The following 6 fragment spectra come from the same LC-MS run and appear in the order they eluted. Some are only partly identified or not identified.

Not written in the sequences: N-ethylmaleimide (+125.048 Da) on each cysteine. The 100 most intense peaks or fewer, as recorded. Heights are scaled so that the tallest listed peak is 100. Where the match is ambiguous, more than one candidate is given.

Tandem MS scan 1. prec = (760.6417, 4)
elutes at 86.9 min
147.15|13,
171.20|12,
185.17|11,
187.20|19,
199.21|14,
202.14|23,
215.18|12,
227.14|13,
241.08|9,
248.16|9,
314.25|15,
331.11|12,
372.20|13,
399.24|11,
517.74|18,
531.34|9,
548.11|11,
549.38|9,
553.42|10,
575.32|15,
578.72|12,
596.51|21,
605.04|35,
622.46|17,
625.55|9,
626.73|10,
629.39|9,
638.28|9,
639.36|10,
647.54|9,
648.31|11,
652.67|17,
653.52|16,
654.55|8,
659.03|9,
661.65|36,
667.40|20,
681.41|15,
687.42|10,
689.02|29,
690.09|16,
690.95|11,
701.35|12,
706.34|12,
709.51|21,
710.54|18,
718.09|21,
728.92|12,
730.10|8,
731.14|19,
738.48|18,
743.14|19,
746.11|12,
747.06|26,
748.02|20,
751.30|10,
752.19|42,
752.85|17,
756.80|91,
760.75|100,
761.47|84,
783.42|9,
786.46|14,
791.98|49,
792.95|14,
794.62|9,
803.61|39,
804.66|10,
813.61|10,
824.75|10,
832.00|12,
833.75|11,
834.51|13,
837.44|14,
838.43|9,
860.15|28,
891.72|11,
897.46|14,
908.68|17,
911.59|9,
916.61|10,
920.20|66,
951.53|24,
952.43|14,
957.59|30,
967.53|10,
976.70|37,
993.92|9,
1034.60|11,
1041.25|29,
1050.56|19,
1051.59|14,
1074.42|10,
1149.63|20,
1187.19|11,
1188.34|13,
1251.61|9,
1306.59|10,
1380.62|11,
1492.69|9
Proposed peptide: (ac)-KFVIHPESNNLIIIETDHNAYTEATK - 85%; alternatively something unlisted - 15%
PTMs: acetylation on the N-terminus | Elemental formula: C136H211N35O44
Explained peaks: 147.15 (y1 +K) | 248.16 (y2 +T) | 549.38 (y5 +TEA) | 783.42 (y7 +AY) | 897.46 (y8 +N) | 1034.60 (y9 +H) | 1149.63 (y10 +D) | 1492.69 (y13 +IET) | 747.06 (y13++) | 803.61 (y14++ +I) | 860.15 (y15++ +I) | 916.61 (y16++ +L) | 1074.42 (y19++ +SNN) | 1187.19 (y21++ +PE) | 791.98 (y21+++) | 957.59 (y25+++) | 171.20 (b1 +(ac)-K) | 667.40 (b5) | 605.04 (b10++) | 661.65 (b11++ +L) | 718.09 (b12++ +I) | 399.24 (b3-H2O)

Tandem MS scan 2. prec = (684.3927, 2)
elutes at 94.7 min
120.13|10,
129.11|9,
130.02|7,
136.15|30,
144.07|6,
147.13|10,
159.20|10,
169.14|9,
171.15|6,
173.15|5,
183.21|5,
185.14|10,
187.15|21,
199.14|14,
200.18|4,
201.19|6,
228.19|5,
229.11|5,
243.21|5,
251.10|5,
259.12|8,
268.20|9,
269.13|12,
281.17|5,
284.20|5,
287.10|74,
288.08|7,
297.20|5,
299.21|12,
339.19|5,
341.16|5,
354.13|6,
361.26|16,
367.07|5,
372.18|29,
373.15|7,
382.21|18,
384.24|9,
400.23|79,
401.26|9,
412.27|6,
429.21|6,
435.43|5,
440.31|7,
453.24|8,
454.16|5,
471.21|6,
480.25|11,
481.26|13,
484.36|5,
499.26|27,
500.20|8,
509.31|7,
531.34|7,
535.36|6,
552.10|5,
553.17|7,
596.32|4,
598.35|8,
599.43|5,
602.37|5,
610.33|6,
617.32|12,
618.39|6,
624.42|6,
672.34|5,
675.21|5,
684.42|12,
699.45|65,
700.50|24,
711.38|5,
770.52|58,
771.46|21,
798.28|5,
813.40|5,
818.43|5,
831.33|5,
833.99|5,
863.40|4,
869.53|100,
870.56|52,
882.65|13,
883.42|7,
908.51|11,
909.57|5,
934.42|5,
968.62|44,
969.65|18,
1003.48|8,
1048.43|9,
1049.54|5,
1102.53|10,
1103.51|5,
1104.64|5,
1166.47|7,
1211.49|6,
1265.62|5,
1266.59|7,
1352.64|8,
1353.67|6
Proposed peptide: (ac)-EDLVVAPAGITLK - 75%; alternatively something unlisted - 25%
Explained peaks: 147.13 (y1 +K) | 361.26 (y3 +TL) | 531.34 (y5 +GI) | 602.37 (y6 +A) | 699.45 (y7 +P) | 770.52 (y8 +A) | 869.53 (y9 +V) | 435.43 (y9++) | 968.62 (y10 +V) | 287.10 (b2 +(ac)-ED) | 400.23 (b3 +L) | 499.26 (b4 +V) | 598.35 (b5 +V) | 129.11 (y1-H2O) | 243.21 (y2-NH3) | 269.13 (b2-H2O) | 382.21 (b3-H2O) | 481.26 (b4-H2O) | 144.07 (a1) | 259.12 (a2) | 372.18 (a3) | 471.21 (a4) | 401.26 (b3 isotope) | 500.20 (b4 isotope) | 700.50 (y7 isotope) | 771.46 (y8 isotope) | 870.56 (y9 isotope) | 969.65 (y10 isotope)

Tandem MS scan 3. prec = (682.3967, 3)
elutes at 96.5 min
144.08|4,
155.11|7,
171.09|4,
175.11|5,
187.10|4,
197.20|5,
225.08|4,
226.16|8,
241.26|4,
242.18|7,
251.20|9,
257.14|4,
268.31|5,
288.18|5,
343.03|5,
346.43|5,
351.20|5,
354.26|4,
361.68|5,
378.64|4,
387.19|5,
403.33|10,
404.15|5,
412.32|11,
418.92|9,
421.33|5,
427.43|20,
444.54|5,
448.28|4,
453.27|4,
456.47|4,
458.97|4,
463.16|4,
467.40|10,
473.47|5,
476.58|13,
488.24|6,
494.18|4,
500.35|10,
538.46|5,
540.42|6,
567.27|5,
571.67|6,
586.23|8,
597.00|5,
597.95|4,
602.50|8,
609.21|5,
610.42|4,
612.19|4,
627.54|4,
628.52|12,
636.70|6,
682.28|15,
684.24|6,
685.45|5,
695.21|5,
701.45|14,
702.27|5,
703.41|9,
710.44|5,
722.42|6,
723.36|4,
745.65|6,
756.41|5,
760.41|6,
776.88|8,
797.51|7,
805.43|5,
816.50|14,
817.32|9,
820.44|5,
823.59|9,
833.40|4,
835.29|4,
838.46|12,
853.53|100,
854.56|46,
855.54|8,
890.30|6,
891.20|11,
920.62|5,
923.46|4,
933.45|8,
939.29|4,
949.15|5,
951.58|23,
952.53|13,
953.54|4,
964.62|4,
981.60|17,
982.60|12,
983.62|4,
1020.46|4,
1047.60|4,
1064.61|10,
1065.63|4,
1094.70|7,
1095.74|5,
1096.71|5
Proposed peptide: (+26)-LKPEDITQIQPQQLVLR - 80%; alternatively something unlisted - 20%
Explained peaks: 175.11 (y1 +R) | 288.18 (y2 +L) | 387.19 (y3 +V) | 500.35 (y4 +L) | 628.52 (y5 +Q) | 756.41 (y6 +Q) | 853.53 (y7 +P) | 427.43 (y7++) | 981.60 (y8 +Q) | 1094.70 (y9 +I) | 776.88 (y13++) | 268.31 (b2 +(+26)-LK) | 722.42 (b6) | 823.59 (b7 +T) | 412.32 (b7++) | 951.58 (b8 +Q) | 476.58 (b8++) | 1064.61 (b9 +I) | 251.20 (b2-NH3) | 805.43 (b7-H2O) | 467.40 (b8-H2O++) | 854.56 (y7 isotope) | 952.53 (b8 isotope) | 982.60 (y8 isotope) | 1065.63 (b9 isotope) | 1095.74 (y9 isotope)

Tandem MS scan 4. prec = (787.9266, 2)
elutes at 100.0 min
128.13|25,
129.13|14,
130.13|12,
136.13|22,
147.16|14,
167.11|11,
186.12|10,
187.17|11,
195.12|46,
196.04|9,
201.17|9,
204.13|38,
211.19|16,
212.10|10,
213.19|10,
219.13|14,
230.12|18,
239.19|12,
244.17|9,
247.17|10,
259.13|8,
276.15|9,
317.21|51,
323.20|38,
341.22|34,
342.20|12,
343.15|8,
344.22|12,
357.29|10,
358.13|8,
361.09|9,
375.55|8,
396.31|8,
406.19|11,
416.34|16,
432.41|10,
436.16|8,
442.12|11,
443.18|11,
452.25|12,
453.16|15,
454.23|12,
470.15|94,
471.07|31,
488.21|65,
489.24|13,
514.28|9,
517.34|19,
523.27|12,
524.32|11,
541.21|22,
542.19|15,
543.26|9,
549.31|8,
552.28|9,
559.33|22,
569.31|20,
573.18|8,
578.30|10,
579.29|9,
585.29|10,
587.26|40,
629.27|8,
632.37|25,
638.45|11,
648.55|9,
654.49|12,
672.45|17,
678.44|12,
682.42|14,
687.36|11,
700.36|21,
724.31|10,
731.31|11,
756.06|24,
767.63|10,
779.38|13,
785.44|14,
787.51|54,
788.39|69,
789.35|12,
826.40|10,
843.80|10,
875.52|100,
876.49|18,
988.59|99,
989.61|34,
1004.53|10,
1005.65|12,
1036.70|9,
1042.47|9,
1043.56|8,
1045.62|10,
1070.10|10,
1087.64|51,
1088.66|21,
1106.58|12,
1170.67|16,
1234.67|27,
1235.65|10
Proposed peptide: (ac)-LGQM(ox)VLSGVDTVLGK - 60%; alternatively something unlisted - 40%
Explained peaks: 147.16 (y1 +K) | 204.13 (y2 +G) | 317.21 (y3 +L) | 416.34 (y4 +V) | 517.34 (y5 +T) | 632.37 (y6 +D) | 731.31 (y7 +V) | 875.52 (y9 +SG) | 988.59 (y10 +L) | 1087.64 (y11 +V) | 1234.67 (y12 +M(ox)) | 341.22 (b3 +(ac)-LGQ) | 488.21 (b4 +M(ox)) | 587.26 (b5 +V) | 700.36 (b6 +L) | 186.12 (y2-H2O) | 195.12 (b2-H2O) | 323.20 (b3-H2O) | 470.15 (b4-H2O) | 569.31 (b5-H2O) | 826.40 (b8-H2O) | 128.13 (a1) | 559.33 (a5) | 672.45 (a6) | 471.07 (b4-H2O isotope) | 489.24 (b4 isotope) | 876.49 (y9 isotope) | 989.61 (y10 isotope) | 1088.66 (y11 isotope) | 1235.65 (y12 isotope)

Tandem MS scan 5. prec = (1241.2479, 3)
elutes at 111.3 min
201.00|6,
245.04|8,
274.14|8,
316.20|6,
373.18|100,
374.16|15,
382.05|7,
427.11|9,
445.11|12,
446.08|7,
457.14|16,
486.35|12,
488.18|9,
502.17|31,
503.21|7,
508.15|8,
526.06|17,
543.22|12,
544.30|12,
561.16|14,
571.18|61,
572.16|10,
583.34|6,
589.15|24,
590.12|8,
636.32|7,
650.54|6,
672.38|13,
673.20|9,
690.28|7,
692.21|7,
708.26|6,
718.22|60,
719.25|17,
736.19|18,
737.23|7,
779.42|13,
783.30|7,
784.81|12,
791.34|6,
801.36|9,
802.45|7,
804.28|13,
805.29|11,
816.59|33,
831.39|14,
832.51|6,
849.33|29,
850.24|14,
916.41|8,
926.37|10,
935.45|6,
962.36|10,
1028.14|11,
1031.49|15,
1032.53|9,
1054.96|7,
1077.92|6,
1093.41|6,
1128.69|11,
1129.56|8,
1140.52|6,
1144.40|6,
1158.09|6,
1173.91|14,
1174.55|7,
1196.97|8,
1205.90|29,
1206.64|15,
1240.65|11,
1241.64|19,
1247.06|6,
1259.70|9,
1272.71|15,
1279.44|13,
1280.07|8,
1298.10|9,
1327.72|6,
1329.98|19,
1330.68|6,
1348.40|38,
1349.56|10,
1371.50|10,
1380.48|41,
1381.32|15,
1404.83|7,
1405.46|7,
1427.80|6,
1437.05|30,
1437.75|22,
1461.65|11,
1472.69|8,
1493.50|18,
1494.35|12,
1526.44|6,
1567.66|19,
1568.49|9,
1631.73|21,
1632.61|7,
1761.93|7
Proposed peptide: CSEGSFLLTTFPRPVTVEPM(ox)DQLDDEEGLPEK with an M+1 precursor - 95%
PTMs: oxidation on M20 | Elemental formula: C162H250N38O58S2
Explained peaks: 373.18 (y3 +PEK) | 486.35 (y4 +L) | 543.22 (y5 +G) | 672.38 (y6 +E) | 801.36 (y7 +E) | 916.41 (y8 +D) | 1031.49 (y9 +D) | 1144.40 (y10 +L) | 1272.71 (y11 +Q) | 1631.73 (y14 +PM(ox)D) | 816.59 (y14++) | 1205.90 (y21++) | 804.28 (y21+++) | 1279.44 (y22++ +F) | 1329.98 (y23++ +T) | 1380.48 (y24++ +T) | 1437.05 (y25++ +L) | 1493.50 (y26++ +L) | 316.20 (b2 +CS) | 445.11 (b3 +E) | 502.17 (b4 +G) | 589.15 (b5 +S) | 736.19 (b6 +F) | 849.33 (b7 +L) | 962.36 (b8 +L) | 1427.80 (y25-H2O++) | 427.11 (b3-H2O) | 571.18 (b5-H2O) | 718.22 (b6-H2O) | 1280.07 (b22-H2O++) | 201.00 (a1) | 561.16 (a5) | 708.26 (a6) | 831.39 (b14++ or b7-H2O) | 374.16 (y3 isotope) | 503.21 (b4 isotope) | 572.16 (b5-H2O isotope) | 590.12 (b5 isotope) | 719.25 (b6-H2O isotope) | 737.23 (b6 isotope) | 850.24 (b7 isotope) | 1032.53 (y9 isotope) | 1632.61 (y14 isotope)

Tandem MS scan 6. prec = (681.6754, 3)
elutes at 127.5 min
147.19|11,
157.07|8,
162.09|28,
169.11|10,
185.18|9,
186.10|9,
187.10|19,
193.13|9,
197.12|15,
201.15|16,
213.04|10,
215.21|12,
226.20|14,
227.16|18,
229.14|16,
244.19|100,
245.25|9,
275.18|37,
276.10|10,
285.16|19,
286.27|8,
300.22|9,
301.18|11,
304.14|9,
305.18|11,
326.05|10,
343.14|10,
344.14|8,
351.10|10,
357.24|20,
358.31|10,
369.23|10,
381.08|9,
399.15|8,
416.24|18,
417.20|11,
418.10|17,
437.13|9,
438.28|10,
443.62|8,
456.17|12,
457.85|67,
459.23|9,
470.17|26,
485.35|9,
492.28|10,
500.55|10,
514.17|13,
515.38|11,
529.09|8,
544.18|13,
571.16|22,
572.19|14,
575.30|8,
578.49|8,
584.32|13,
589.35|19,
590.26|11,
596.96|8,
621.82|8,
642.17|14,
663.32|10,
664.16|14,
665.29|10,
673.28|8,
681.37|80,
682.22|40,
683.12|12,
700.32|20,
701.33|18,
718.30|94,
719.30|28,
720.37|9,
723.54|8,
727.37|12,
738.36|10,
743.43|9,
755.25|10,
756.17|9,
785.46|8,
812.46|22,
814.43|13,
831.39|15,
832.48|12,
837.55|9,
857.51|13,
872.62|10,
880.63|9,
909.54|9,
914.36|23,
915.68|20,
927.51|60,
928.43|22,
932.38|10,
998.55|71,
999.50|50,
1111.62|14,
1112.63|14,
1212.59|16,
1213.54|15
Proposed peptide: (ac)-FLDGNELTLADCNLLPK - 45%; alternatively something unlisted - 55%
Explained peaks: 147.19 (y1 +K) | 244.19 (y2 +P) | 357.24 (y3 +L) | 584.32 (y5 +NL) | 812.46 (y6 +C) | 927.51 (y7 +D) | 998.55 (y8 +A) | 1111.62 (y9 +L) | 1212.59 (y10 +T) | 663.32 (y11++ +L) | 589.35 (b5) | 718.30 (b6 +E) | 831.39 (b7 +L) | 932.38 (b8 +T) | 226.20 (y2-H2O) | 227.16 (y2-NH3) | 285.16 (b2-H2O) | 700.32 (b6-H2O) | 814.43 (b7-NH3) | 457.85 (b8-H2O++) | 162.09 (a1) | 275.18 (a2) | 719.30 (b6 isotope) | 928.43 (y7 isotope) | 999.50 (y8 isotope) | 1213.54 (y10 isotope)

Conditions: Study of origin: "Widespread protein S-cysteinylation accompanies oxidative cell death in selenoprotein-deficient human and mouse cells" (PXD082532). Organisms in this study: Homo sapiens and Mus musculus. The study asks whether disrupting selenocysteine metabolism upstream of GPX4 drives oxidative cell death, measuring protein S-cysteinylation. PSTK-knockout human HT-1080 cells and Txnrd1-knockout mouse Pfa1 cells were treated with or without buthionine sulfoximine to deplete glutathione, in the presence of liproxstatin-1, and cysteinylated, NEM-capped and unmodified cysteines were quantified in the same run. Recorded for this sample: extract: in-gel tryptic digest. Digestion was done with trypsin. Fragmentation was carried out by HCD, with Orbitrap Fusion Lumos as the instrument. Fragments were measured at unit resolution, so match them within 0.5 m/z.